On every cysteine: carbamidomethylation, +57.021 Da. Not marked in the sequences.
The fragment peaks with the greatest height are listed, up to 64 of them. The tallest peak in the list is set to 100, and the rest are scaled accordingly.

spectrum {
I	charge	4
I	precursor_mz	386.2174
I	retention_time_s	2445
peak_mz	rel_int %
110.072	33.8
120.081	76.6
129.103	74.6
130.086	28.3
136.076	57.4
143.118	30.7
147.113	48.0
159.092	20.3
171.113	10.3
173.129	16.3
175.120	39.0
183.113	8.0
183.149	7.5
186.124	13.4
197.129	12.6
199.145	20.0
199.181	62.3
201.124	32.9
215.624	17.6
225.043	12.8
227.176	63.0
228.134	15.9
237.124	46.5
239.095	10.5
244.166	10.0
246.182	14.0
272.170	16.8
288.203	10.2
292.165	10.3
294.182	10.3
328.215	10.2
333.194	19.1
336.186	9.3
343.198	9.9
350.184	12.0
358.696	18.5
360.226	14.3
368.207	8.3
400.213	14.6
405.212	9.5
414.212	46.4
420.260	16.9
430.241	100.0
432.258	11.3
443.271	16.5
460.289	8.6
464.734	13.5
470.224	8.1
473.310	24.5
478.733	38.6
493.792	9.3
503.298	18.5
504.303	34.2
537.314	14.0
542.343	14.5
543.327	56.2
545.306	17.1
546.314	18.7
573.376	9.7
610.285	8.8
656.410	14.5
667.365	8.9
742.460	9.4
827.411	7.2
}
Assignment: HLREYQELLNVK - 99%
Molecular formula: C69H112N20O20
Monoisotopic mass: 1540.8362 Da
Precursor error: +2.8 ppm
Cleavages seen: 7 of 11
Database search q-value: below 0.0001
Order taken from the database: H1-Y5
Explained peaks: 110.072 -> Imm-H; 129.103 -> y1-H2O; 130.086 -> y1-NH3; 136.076 -> Imm-Y; 147.113 -> y1; 246.182 -> y2; 343.198 -> y3-NH3; 350.184 -> b5++; 360.226 -> y3; 414.212 -> b6++; 470.224 -> b7-NH3++; 473.310 -> y4; 478.733 -> b7++; 827.411 -> b6

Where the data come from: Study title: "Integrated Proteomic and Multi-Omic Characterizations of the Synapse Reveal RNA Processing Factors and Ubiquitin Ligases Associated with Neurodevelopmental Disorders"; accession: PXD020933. Species in the dataset: Homo sapiens and Mus musculus. Sample details: strain: hiPSC-derived induced neurons; material: induced neurons; time: 3 weeks; extract: postsynaptic density fraction. The sample was digested using trypsin. Instrument: Q Exactive (fragmentation by HCD).